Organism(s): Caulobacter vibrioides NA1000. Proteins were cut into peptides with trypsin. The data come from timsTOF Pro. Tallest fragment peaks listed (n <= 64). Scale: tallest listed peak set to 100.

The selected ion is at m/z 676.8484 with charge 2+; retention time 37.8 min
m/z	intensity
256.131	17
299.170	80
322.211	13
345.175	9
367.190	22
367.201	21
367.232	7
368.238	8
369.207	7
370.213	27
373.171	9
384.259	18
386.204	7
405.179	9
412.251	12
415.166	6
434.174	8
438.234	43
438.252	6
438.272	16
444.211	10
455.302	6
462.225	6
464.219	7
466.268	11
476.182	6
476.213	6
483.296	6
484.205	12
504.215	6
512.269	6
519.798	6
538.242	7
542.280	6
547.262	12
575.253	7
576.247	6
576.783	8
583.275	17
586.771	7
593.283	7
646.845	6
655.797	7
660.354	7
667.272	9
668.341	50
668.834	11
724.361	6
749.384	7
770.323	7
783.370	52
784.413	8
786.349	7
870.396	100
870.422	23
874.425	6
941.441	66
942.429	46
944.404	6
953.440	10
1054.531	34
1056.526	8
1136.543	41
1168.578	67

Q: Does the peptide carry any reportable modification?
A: No reportable modification.

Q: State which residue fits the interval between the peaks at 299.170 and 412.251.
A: That is a gap of 113.081, so it matches leucine or isoleucine (L/I) (residue mass 113.084).

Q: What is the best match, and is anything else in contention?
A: AINLASDVMAYGK
Estimated probability: 99%

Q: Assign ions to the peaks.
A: 299.170 (b3), 367.201 (y3), 373.171 (int(ASDV)), 384.259 (a4), 386.204 (int(NLAS)), 412.251 (b4), 438.234 (y4), 462.225 (y9-18^2+), 466.268 (b5-17), 483.296 (b5), 668.341 (y6), 783.370 (y7), 784.413 (b8), 870.396 (y8), 941.441 (y9), 1054.531 (y10), 1168.578 (y11)

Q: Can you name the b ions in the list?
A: b3, b4, b5 and b8.

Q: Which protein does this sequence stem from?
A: histidine kinase (cenK, A0A0H3C509), residues 311 to 323.

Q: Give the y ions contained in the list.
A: y3, y4, y6, y7, y8, y9, y10 and y11.